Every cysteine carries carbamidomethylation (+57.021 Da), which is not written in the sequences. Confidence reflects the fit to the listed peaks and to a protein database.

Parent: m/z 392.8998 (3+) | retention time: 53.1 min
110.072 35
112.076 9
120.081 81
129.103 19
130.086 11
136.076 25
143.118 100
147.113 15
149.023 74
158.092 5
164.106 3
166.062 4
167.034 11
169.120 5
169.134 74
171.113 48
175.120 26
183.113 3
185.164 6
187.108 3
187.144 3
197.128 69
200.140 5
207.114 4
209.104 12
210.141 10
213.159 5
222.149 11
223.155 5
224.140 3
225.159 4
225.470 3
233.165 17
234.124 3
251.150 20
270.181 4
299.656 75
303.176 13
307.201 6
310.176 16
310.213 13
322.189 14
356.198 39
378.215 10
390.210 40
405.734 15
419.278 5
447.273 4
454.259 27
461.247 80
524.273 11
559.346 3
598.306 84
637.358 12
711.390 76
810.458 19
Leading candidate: GLVPVLHAGSAR, very strong, 99%
Theoretical neutral mass: 1175.6775 Da
Error: +0.1 ppm
Protein match: Pyruvate kinase (LOC101265671, A0A3Q7EDU1)
Position in protein: 481-492
Assigned peaks:
imm(H): 110.072
a2: 143.118
y1-NH3: 158.092
internal VP-CO: 169.134
b2: 171.113
y1: 175.120
internal LV-CO: 185.164
internal VP: 197.128
internal HA: 209.104
internal LV: 213.159
internal LH-CO: 223.155
internal LH: 251.150
b3: 270.181
y6++: 299.656
y9+++: 303.176
internal LVP: 310.213
internal LHA: 322.189
y7++: 356.198
y4: 390.210
y8++: 405.734
internal PVLH: 447.273
y9++: 454.259
y5: 461.247
y6: 598.306
y7: 711.390
y8: 810.458

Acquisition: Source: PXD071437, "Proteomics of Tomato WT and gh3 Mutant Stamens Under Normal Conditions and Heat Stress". This sample is of Solanum lycopersicum origin. The proteins had been digested by trypsin. Analysis was carried out on Q Exactive.